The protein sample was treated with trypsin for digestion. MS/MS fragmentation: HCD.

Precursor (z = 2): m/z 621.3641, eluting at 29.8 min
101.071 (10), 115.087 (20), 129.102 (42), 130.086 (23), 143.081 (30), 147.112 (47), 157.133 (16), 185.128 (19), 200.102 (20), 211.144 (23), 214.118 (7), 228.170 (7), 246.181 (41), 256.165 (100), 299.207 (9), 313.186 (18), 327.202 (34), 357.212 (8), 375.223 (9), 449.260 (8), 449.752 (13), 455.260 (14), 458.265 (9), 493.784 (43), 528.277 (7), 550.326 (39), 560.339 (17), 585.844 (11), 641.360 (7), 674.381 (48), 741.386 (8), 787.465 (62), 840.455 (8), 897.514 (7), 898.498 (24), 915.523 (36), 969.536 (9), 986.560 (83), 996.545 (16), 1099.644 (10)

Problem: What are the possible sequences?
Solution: AAIAQLNGKEVK, probability 0.99

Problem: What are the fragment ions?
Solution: 256.165 b3, 986.560 y9, 787.465 y7, 674.381 y6, 147.112 y1, 493.784 y9^2, 129.102 y1-H2O, 246.181 y2, 550.326 y10^2, 915.523 y8, 327.202 b4, 143.081 b2, 898.498 y8-NH3, 130.086 y1-NH3, 115.087 a2, 200.102 AQ internal, 185.128 AI internal, 313.186 IAQ internal, 560.339 y5, 996.545 b10, 157.133 AI-CO internal, 455.260 b5, 449.752 y8-NH3^2, 585.844 y11^2, 1099.644 y10, 101.071 immonium Q, 375.223 y3, 458.265 y8^2, 299.207 a4, 969.536 y9-NH3, 449.260 y8-H2O^2, 357.212 y3-H2O, 228.170 a3, 897.514 y8-H2O

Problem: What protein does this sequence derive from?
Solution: RNA-binding protein 14 (RBM14, Q96PK6), residues 127 to 138.

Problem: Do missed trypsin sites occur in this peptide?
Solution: The sequence shows 1: after K9.

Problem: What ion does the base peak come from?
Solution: The peak at m/z 256.165 is the ion b3, which here means the first 3 residues (AAI), charge 1+.